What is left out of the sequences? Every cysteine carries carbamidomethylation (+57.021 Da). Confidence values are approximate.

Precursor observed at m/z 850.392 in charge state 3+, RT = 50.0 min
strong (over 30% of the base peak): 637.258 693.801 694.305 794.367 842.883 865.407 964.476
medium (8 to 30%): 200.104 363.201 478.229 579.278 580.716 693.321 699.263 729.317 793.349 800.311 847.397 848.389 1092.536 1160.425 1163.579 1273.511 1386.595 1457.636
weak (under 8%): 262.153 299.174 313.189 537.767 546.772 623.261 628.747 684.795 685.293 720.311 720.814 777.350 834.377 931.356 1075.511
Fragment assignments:
- 262.15: y2 +SR
- 363.20: y3 +T
- 478.23: y4 +D
- 579.28: y5 +T
- 693.32: y6 +N
- 794.37: y7 +T
- 865.41: y8 +A
- 964.48: y9 +V
- 1092.54: y10 +Q
- 546.77: y10(2+)
- 1163.58: y11 +A
- 699.26: b6
- 800.31: b7 +T
- 931.36: b8 +M
- 1160.43: b10 +ND
- 580.72: b10(2+)
- 1273.51: b11 +L
- 637.26: b11(2+)
- 1386.60: b12 +L
- 693.80: b12(2+)
- 1457.64: b13 +A
- 729.32: b13(2+)
- 793.35: b14(2+) +Q
- 842.88: b15(2+) +V
- 777.35: y7-NH3
- 847.40: y8-H2O
- 848.39: y8-NH3
- 1075.51: y10-NH3
- 537.77: y10-H2O(2+)
- 628.75: b11-NH3(2+)
- 684.80: b12-H2O(2+)
- 685.29: b12-NH3(2+)
- 720.31: b13-H2O(2+)
- 834.38: b15-NH3(2+)
- 200.10: AQ internal
- 299.17: AQV internal
- 313.19: LAQ internal
- 694.31: b12(2+) 13C
- 720.81: b13-H2O(2+) 13C
Rank 1: HEESSETMNDLLAQVATNTDTSR
Probability: 99%
Next best: -
Elemental formula: C101H165N31O44S; Calculated monoisotopic mass: 2548.1347 Da; Order not shown by the fragments: H1-E6, N9-D10, S22-R23

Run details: Organism of origin: Homo sapiens. Ions fragmented via HCD.